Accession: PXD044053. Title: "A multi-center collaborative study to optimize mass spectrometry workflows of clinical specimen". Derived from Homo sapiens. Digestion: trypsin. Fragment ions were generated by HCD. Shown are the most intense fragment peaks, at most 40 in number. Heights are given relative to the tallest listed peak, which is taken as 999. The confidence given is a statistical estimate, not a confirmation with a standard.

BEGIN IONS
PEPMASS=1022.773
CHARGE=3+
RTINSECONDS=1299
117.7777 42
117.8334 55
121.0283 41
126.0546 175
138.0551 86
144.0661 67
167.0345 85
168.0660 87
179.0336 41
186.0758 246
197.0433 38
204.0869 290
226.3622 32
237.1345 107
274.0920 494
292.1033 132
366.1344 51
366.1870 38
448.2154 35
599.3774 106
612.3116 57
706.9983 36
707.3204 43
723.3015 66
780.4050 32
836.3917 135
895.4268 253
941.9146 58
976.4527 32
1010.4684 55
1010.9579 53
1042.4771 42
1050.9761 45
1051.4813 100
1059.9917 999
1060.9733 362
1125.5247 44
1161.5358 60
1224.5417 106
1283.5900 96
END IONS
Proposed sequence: unassigned